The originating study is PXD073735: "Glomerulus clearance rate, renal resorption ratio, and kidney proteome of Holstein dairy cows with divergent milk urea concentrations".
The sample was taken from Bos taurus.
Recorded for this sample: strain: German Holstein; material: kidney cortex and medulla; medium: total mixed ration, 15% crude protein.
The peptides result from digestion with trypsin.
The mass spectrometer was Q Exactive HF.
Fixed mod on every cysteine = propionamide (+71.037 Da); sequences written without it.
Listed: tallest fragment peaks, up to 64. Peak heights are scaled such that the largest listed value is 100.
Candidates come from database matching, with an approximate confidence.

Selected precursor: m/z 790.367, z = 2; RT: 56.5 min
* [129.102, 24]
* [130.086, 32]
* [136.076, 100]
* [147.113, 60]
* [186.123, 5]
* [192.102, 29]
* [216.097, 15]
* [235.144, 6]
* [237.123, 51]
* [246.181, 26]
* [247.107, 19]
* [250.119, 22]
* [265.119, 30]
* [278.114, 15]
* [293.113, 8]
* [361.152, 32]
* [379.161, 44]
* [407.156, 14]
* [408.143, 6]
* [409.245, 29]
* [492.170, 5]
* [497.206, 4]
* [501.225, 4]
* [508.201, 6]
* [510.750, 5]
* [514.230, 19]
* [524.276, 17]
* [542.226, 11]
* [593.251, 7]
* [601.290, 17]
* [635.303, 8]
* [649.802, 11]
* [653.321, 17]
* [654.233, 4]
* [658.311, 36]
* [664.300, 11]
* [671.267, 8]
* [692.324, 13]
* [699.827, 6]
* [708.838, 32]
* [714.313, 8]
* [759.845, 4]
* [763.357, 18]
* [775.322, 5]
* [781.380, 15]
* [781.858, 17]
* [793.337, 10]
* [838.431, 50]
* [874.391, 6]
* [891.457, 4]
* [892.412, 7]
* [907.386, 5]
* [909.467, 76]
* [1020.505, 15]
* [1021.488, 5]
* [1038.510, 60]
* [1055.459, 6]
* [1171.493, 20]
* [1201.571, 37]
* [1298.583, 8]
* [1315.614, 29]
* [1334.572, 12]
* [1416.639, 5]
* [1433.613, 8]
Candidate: YTNYEAGKEDYVK (99%)
Calculated mass: 1578.7202 Da
Share of listed intensity explained: 85%
Bonds covered: 11 of 12
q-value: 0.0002
Neutral mass: 1578.719 Da
Stretches of unproven order: G7-K8
Ions assigned:
* [129.102, 24] "y1-H2O"
* [130.086, 32] "y1-NH3"
* [136.076, 100] "Imm-Y"
* [147.113, 60] "y1"
* [186.123, 5] "GK internal"
* [192.102, 29] "n/a"
* [216.097, 15] "TN internal"
* [235.144, 6] "n/a"
* [237.123, 51] "a2"
* [246.181, 26] "y2"
* [247.107, 19] "b2-H2O"
* [250.119, 22] "NY-CO internal"
* [265.119, 30] "b2"
* [278.114, 15] "NY internal"
* [293.113, 8] "YE internal"
* [361.152, 32] "b3-H2O"
* [379.161, 44] "b3"
* [407.156, 14] "NYE internal"
* [408.143, 6] "EDY internal"
* [409.245, 29] "y3"
* [492.170, 5] "n/a"
* [497.206, 4] "n/a"
* [501.225, 4] "n/a"
* [508.201, 6] "TNYE internal"
* [510.750, 5] "y9-H2O 2+"
* [514.230, 19] "a4"
* [524.276, 17] "y4"
* [542.226, 11] "b4"
* [593.251, 7] "n/a"
* [601.290, 17] "y10 2+"
* [635.303, 8] "y5-H2O"
* [649.802, 11] "y11-NH3 2+"
* [653.321, 17] "y5"
* [654.233, 4] "n/a"
* [658.311, 36] "y11 2+"
* [664.300, 11] "n/a"
* [671.267, 8] "b5"
* [692.324, 13] "n/a"
* [699.827, 6] "y12-H2O 2+"
* [708.838, 32] "y12 2+"
* [714.313, 8] "n/a"
* [759.845, 4] "n/a"
* [763.357, 18] "n/a"
* [775.322, 5] "n/a"
* [781.380, 15] "n/a"
* [781.858, 17] "parent-NH3 2+"
* [793.337, 10] "n/a"
* [838.431, 50] "y7"
* [874.391, 6] "n/a"
* [891.457, 4] "y8-H2O"
* [892.412, 7] "n/a"
* [907.386, 5] "n/a"
* [909.467, 76] "y8"
* [1020.505, 15] "y9-H2O"
* [1021.488, 5] "y9-NH3"
* [1038.510, 60] "y9"
* [1055.459, 6] "n/a"
* [1171.493, 20] "b10"
* [1201.571, 37] "y10"
* [1298.583, 8] "y11-NH3"
* [1315.614, 29] "y11"
* [1334.572, 12] "n/a"
* [1416.639, 5] "n/a"
* [1433.613, 8] "b12"